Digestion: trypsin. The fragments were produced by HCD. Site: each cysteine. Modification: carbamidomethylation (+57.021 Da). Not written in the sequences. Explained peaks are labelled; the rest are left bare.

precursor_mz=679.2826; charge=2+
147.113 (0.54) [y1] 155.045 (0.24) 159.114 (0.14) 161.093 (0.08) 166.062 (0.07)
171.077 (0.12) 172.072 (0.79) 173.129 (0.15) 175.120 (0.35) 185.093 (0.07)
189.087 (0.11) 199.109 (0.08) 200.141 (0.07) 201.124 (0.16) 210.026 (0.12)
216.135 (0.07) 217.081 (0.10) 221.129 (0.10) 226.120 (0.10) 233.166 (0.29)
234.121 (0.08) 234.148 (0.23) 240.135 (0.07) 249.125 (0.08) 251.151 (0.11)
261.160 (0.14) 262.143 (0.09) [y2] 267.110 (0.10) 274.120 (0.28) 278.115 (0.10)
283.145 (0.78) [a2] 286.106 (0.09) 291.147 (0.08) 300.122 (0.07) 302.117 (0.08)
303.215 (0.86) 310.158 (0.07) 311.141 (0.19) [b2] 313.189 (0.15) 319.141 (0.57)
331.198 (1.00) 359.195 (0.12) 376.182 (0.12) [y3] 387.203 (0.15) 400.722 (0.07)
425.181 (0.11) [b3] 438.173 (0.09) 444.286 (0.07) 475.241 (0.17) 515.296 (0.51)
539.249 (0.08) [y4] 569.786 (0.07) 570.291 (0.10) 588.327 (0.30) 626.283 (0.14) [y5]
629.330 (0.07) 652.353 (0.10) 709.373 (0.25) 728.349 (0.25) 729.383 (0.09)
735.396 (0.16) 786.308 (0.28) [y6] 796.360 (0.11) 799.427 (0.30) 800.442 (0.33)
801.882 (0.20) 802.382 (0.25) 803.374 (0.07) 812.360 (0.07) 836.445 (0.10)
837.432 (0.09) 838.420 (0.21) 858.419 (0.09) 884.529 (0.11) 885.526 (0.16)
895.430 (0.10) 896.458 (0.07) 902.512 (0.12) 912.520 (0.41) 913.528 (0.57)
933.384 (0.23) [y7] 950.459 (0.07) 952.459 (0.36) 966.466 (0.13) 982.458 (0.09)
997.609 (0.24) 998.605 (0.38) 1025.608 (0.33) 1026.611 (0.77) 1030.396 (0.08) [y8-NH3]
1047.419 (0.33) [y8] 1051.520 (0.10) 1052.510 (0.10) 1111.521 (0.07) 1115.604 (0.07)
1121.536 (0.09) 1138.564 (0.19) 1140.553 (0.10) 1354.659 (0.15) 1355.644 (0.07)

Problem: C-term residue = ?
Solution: Lysine (K).

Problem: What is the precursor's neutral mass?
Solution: 1356.551 Da, i.e. (m/z − 1.00728) × 2.

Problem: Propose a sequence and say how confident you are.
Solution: FYNFCSYNDK
Estimated confidence: firm
Probably mixed in: RGNFLFTSESVNEGHPDK (3+, m/z 678.66): 359.195 y3, 475.241 b4, 588.327 b5, 735.396 b6, 796.360 y7, 836.445 b7, 895.430 y8, 982.458 y9